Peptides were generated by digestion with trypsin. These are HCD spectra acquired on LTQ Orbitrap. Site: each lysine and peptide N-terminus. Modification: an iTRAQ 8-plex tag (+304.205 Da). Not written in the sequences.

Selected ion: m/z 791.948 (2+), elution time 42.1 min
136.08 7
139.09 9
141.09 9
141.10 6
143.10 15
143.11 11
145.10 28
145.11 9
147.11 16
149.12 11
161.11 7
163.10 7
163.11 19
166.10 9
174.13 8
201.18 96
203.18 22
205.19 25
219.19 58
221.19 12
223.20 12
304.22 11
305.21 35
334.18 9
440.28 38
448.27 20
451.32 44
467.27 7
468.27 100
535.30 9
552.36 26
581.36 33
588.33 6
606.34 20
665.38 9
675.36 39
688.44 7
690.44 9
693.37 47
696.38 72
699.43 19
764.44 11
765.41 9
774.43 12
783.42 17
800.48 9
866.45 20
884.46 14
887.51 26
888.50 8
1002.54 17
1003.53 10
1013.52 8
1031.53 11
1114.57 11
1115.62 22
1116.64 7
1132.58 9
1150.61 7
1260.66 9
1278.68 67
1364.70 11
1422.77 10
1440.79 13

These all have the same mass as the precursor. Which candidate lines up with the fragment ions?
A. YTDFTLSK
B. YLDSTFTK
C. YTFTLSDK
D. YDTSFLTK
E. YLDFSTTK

Chosen: B (YLDSTFTK). b and y ion matches: 4 for A, 14 for B, 4 for C, 6 for D and 10 for E.

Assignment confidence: 0.99
Annotated peaks:
136.08 → Y immonium
305.21 → tag ion
440.28 → a1
451.32 → y1
468.27 → b1
552.36 → y2
581.36 → b2
696.38 → b3
699.43 → y3
765.41 → b4-H2O
783.42 → b4
800.48 → y4
866.45 → b5-H2O
884.46 → b5
887.51 → y5
1002.54 → y6
1003.53 → a6
1013.52 → b6-H2O
1031.53 → b6
1114.57 → b7-H2O
1115.62 → y7
1132.58 → b7